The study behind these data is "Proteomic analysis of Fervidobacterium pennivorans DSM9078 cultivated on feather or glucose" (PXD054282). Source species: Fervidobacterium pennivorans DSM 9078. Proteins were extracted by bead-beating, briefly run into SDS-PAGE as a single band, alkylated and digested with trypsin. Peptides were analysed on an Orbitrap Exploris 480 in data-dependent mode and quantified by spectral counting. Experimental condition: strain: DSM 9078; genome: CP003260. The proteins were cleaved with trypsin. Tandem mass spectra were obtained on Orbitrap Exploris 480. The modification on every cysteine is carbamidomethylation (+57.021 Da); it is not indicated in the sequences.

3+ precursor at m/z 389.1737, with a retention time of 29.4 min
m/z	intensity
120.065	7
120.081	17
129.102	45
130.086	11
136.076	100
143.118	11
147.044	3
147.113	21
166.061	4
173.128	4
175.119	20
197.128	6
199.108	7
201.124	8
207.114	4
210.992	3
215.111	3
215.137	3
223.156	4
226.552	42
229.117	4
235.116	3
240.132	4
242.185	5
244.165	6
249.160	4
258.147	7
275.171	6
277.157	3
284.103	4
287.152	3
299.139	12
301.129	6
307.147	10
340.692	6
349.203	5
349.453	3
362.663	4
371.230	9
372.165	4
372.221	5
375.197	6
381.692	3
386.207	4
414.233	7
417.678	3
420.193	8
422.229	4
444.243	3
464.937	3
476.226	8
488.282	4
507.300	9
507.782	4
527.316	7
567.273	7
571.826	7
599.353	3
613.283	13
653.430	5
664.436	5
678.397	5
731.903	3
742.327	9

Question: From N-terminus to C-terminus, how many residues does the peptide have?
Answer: The peptide has 8 residues.

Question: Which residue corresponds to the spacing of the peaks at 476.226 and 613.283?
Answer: The peaks are 137.057 apart, matching histidine (H) with residue mass 137.059.

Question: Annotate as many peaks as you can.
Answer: 175.119 y1+ +R, 476.226 y3+ +WD, 613.283 y4+ +H, 307.147 y4++, 742.327 y5+ +E, 420.193 y6++ +P, 362.663 y5-H2O++, 299.139 a2+, 136.076 imm Y

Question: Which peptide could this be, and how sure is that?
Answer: YYPEHWDR
ID confidence: 99%

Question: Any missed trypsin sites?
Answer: None present.

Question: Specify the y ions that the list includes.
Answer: y1, y3, y4, y5 and y6.

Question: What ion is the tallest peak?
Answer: The signal at m/z 136.076 is annotated imm Y: the immonium ion of tyrosine.

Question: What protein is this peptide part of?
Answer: Beta-galactosidase (Ferpe_0848, H9UBS1), residues 8 to 15.